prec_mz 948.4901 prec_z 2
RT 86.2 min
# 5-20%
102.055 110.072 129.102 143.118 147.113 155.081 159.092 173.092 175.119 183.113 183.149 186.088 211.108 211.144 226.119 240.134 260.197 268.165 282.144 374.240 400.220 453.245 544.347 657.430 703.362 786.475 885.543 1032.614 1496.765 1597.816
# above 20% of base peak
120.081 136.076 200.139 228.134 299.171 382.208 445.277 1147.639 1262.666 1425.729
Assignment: NLATAYDN(deam)FVELVANLK, high, 99%
PTMs: deamidation on N8
Chemical formula: C86H134N20O28
Precursor error: -1.1 ppm
Explained intensity: 84%
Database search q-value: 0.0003
Order not fixed by the main ion series: N1-L2
Fragment assignments: 102.06 = imm E; 120.08 = imm F; 129.10 = y1-H2O; 136.08 = imm Y; 147.11 = y1; 155.08 = int(AT-H2O); 173.09 = int(AT); 186.09 = int(AN); 200.14 = a2; 211.11 = b2-NH3; 228.13 = b2; 260.20 = y2; 282.14 = b3-NH3; 299.17 = b3; 374.24 = y3; 382.21 = b4-H2O; 400.22 = b4; 445.28 = y4; 453.25 = b5-H2O; 544.35 = y5; 657.43 = y6; 786.48 = y7; 885.54 = y8; 1032.61 = y9; 1147.64 = y10; 1262.67 = y11; 1425.73 = y12; 1496.77 = y13; 1597.82 = y14

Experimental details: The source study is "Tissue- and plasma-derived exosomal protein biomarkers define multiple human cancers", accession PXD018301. The study's record names Homo sapiens and Mus musculus. Experimental condition: strain: 4T1 (breast cancer cell line); material: exosomes from cell culture supernatant; extract: sequential ultracentrifugation, tryptic digest. For digestion, trypsin was used. How were the ions fragmented? By HCD.